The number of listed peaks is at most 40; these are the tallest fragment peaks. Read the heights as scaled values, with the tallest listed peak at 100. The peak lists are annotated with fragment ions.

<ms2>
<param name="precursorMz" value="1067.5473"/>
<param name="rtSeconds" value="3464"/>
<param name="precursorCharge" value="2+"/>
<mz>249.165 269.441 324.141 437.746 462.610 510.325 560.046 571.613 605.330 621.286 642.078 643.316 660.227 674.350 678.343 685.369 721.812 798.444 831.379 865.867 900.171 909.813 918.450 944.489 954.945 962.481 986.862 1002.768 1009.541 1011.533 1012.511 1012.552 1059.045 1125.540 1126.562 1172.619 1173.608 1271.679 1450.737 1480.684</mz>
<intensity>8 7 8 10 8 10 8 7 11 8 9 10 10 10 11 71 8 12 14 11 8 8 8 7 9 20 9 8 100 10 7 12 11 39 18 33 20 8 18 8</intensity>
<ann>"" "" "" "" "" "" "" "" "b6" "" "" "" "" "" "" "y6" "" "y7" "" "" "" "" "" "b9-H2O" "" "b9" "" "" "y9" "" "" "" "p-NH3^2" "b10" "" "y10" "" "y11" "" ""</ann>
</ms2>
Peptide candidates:
1. LLSSGFEEVYPNLPADVQR [0.90]
Molecular formula: C96H148N24O31
Bond coverage: 6 of 18
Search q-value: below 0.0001
Protein match: Ran-binding protein 6 (RANBP6, O60518)
Position in protein: 77-95
Protein's organism: Homo sapiens

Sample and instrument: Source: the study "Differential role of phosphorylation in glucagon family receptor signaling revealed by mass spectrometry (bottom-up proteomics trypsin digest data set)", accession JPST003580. The sample material stems from Homo sapiens. Experimental condition: strain: FreeStyle 293-F; material: cells; treatment: vehicle (DMSO); time: 10 min. The digest was prepared with trypsin.